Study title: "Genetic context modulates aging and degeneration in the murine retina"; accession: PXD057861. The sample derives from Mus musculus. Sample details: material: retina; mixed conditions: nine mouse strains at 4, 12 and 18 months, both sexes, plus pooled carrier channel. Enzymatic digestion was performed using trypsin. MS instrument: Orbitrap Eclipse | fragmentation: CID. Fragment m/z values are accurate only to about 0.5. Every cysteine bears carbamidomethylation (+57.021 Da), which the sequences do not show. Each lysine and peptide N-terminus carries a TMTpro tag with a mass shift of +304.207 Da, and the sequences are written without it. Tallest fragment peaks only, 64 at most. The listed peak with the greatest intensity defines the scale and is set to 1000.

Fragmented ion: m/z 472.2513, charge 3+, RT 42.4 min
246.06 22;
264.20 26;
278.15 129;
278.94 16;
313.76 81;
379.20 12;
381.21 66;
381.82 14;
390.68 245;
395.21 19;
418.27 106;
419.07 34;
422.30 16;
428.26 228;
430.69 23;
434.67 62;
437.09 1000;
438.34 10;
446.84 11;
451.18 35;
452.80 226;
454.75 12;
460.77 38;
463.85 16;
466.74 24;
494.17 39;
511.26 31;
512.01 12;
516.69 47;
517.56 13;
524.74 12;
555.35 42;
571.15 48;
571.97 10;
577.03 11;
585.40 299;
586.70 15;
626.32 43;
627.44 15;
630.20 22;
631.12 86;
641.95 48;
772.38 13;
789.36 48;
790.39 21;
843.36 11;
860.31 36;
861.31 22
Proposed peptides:
1. LHAYDQHLN - 99%
Modifications: only the fixed ones | Formula: C57[13C]7H96N16[15N]2O18 | Monoisotopic mass: 1413.7326 Da | Intensity explained: 49% | Bonds covered: 6 of 8 | Species: Mus musculus
Assigned peaks:
m/z 246.06: y2
m/z 278.15: b2++
m/z 313.76: y5++ or b3++
m/z 390.68: b7+++
m/z 418.27: b1
m/z 419.07: b1 13C
m/z 428.26: b8+++
m/z 430.69: y7++
m/z 452.80: b5++
m/z 494.17: y4-NH3
m/z 511.26: y4
m/z 516.69: b6++
m/z 555.35: b2
m/z 585.40: b7++
m/z 641.95: b8++
m/z 860.31: y7
m/z 861.31: y7 13C